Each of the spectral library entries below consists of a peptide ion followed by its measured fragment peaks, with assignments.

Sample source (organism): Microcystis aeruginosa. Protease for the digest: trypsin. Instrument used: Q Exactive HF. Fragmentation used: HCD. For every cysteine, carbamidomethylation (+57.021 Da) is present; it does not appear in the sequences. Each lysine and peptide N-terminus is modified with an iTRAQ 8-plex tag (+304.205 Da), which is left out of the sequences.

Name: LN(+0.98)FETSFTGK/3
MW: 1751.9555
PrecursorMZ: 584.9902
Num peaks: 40
102.06 31 Imm-E
103.05 8
141.09 10
143.10 19
145.10 8
145.11 15
147.11 13
149.12 5
171.08 10
176.11 7
195.08 6
201.18 37
203.18 17
205.19 8
207.11 17 internal SF-CO
213.09 7
219.19 29
221.13 6 internal FT-CO
221.19 15
223.20 7
235.11 13 internal SF
249.12 11 internal FT
277.12 7 internal FE
290.15 6
305.21 16 whole tag
418.29 42 b1
451.31 25 y1
508.34 62 y2
532.33 7
533.32 100 b2
609.38 34 y3
652.40 10 a3
680.39 39 b3
756.45 8 y4
781.44 6 a4
809.43 27 b4
892.47 13 b5-H2O
910.48 6 b5
961.48 7
979.50 16 b6-H2O
Posterior probability: 0.99

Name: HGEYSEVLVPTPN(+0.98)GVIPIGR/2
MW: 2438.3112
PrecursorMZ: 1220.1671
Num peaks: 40
110.07 4 Imm-H
139.09 4
141.09 12
141.10 3
143.10 9
145.10 4
145.11 10
147.11 9
160.09 10
163.10 10
172.11 4
175.12 10 y1
201.18 16
203.18 8
214.10 3
219.19 10
305.21 12 whole tag
414.27 13 a1
425.25 12 y4-NH3
442.27 44 b1
499.29 11 b2
628.33 13 b3
711.45 100 y7
763.40 3
780.46 3
809.46 3
826.48 8 y8
923.53 4 y9
989.46 3 b6-H2O
1007.47 13 b6
1104.59 3 b18++
1106.54 11 b7
1121.62 28 y11
1211.16 3 p-H2O++
1300.69 3 b9-H2O
1318.68 14 b9
1998.02 3
2135.10 3
2136.07 9
2447.26 3
Posterior probability: 0.99

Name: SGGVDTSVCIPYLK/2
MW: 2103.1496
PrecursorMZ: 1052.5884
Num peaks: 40
139.09 17
141.09 25
141.10 12
143.10 44
145.10 29
145.11 30
147.11 36
149.12 18
159.10 12
161.11 14
163.11 13
201.18 100
203.18 52
205.19 34
219.19 58
221.19 26
223.20 12
233.13 15
253.08 11
261.12 15
305.21 30 whole tag
374.24 12
376.25 10
392.24 23 b1
418.29 30
451.31 81 y1
506.28 16 b3
547.31 11
564.40 18 y2
577.36 10 a4
605.35 15 b4
720.38 42 b5
821.44 12
824.51 51 y4
890.45 12 b7-H2O
908.45 14 b7
1007.53 14 b8
1076.55 16
1167.56 24 b9
1280.64 14 b10
Posterior probability: 0.90

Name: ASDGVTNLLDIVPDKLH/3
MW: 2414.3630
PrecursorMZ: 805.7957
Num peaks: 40
110.07 63 Imm-H
136.08 71
141.09 36
143.10 51
145.10 35
145.11 32
147.11 48
149.12 19
156.08 36 y1
159.10 26
160.09 20
161.11 22
166.10 43
169.13 21
175.12 39
197.13 21
201.18 100
203.18 54
205.19 24
216.10 27
219.19 75
221.19 41
255.09 38
259.09 40
270.13 18
305.21 45 whole tag
376.25 34 b1
409.22 20
418.29 33
440.28 23
451.31 72
457.27 20 y5++
578.30 21 b3
635.33 28 b4
734.40 38 b5
758.47 20 internal PDKL
817.44 20 b6-H2O
913.54 61 y5
949.49 49 b7
1290.67 20
Posterior probability: 0.99